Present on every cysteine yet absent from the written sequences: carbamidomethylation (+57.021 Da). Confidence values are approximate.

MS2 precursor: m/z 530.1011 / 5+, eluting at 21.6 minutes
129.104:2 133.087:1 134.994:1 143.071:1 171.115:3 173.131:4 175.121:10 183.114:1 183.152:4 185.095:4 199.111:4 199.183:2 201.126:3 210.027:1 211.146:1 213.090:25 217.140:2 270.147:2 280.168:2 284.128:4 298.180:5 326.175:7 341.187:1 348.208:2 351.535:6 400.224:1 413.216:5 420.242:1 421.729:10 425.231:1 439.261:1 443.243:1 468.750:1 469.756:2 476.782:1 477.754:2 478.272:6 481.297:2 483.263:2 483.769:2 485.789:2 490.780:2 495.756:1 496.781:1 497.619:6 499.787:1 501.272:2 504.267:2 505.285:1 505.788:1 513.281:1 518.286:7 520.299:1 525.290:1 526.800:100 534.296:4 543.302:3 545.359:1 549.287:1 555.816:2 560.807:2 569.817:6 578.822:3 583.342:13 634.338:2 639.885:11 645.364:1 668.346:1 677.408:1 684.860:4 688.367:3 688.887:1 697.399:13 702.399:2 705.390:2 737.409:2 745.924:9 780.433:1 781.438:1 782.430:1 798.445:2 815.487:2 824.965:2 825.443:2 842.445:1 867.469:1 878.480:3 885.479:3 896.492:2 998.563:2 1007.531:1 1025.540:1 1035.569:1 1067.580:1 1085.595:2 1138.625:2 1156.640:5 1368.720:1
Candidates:
1. TPSSKPSISLSAPDILPLHCTIRR, highly likely
Monoisotopic mass: 2645.4323 Da | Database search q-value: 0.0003 | Protein: Ras-associating and dilute domain-containing protein (Radil, Q69Z89) | Location: 308-331 | Taxon: Mus musculus
Ions assigned:
526.80  y8^2
213.09  PD internal
583.34  y9^2
697.40  y11^2
639.89  y10^2
421.73  y6^2
175.12  y1
745.92  y12^2
518.29  y8-17^2
326.18  PDI internal
351.54  y8^3
478.27  y7^2
497.62  y12^3
569.82  b12-18^2
1156.64  b12
298.18  PSI internal
413.22  y6-17^2
534.30  b11-18^2
183.15  LP-28 internal
173.13  SI-28 internal
199.11  b2
185.10  PS internal
284.13  APD internal
684.86  b14^2
543.30  b11^2
201.13  SI internal
171.12  a2
688.37  y5-17
578.82  b12^2
885.48  b9
501.27  b5
280.17  PSI-18 internal
705.39  y5
1138.63  b12-18
798.45  b8
469.76  y7-17^2
998.56  b10
483.26  b5-18
348.21  PLH internal
737.41  y12-17^2
1085.60  b11
490.78  b10-18^2
824.97  y14^2
183.11  SI-18 internal
499.79  b10^2
867.47  b9-18
400.22  PSSK internal
211.15  LP internal
781.44  y13^2
1368.72  b14
688.89  y11-17^2
1067.58  b11-18
443.24  b9^2
439.26  PDIL internal
545.36  y4
1035.57  y8-17
780.43  b8-18
842.45  y6

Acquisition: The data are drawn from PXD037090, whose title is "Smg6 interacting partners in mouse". Species sampled: Mus musculus. Sample conditions: material: testis lysate; treatment: immunoprecipitation with anti-SMG7. The sample was digested using trypsin. The mass spectrometer used was LTQ Orbitrap Elite, with HCD as the fragmentation method.